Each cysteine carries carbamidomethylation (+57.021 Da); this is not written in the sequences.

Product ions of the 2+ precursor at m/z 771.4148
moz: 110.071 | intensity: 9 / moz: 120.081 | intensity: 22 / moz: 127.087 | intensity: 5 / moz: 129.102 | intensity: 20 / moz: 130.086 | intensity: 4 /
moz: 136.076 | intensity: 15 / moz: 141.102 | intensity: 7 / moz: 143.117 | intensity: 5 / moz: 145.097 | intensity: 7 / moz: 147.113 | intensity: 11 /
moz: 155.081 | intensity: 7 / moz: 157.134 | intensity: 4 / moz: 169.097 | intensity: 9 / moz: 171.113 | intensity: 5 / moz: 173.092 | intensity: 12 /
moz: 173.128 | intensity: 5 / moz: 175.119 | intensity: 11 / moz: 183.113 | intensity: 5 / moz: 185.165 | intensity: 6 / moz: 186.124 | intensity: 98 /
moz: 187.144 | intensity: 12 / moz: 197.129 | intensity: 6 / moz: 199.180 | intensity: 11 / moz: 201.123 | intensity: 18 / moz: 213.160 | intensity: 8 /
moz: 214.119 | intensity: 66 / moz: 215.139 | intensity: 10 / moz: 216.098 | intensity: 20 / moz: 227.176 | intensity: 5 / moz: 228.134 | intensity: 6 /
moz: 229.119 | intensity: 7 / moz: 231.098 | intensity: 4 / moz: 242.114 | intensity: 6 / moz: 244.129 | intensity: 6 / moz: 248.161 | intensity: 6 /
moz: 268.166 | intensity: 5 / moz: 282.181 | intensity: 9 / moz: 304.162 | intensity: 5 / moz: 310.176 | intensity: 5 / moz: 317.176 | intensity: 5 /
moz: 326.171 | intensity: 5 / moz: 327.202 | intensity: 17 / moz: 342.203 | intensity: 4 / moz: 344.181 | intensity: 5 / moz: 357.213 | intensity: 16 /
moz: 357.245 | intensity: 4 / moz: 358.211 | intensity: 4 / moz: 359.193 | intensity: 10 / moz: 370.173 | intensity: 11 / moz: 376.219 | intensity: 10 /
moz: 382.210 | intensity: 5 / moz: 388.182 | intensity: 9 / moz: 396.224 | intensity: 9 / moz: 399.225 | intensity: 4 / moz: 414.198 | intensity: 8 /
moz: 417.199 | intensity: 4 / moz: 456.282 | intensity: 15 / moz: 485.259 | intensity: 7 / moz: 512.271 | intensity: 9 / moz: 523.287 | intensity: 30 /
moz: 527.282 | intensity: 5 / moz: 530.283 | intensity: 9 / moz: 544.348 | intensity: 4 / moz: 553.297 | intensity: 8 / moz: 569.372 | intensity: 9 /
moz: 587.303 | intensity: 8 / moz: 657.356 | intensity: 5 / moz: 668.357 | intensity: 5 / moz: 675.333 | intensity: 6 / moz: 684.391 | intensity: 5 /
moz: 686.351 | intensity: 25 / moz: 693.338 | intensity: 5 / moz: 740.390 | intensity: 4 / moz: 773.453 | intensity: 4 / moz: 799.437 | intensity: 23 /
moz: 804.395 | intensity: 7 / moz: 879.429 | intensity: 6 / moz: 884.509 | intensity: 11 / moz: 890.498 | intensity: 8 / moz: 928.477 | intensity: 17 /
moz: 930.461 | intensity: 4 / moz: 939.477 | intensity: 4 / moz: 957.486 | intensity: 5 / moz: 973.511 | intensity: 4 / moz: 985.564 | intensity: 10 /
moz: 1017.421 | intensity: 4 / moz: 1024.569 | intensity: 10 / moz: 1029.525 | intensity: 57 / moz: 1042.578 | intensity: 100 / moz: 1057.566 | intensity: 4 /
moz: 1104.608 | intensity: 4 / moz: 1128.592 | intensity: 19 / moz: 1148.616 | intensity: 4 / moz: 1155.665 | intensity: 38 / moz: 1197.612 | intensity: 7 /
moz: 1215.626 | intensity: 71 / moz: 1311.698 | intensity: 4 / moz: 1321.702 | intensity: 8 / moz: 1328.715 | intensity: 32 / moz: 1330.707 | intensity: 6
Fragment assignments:
a2: 186.12
y10: 1215.63
b2: 214.12
y8: 1029.53
y11: 1328.72
y4: 523.29
y5: 686.35
y6: 799.44
Imm-F: 120.08
y1-H2O: 129.10
y9: 1128.59
IS internal: 201.12
b3: 327.20
y7: 928.48
Imm-Y: 136.08
y1: 147.11
y3-NH3: 359.19
y3: 376.22
b4-H2O: 396.22
VI internal: 213.16
y10-H2O: 1197.61
VI-CO internal: 185.17
y2: 248.16
TEL-H2O internal: 326.17
IS-CO internal: 173.13
IS-H2O internal: 183.11
b3-NH3: 310.18
TEL internal: 344.18
y1-NH3: 130.09
TE internal: 231.10
SVTE internal: 417.20
y3-H2O: 358.21
Best match: NVISVTELYFQTK, firm
Formula: C71H112N16O22; Theoretical neutral mass: 1540.8137 Da; Matched intensity: 51%; Measured neutral mass: 1540.815 Da

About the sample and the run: The protease used was trypsin. Recorded on Orbitrap Exploris 480.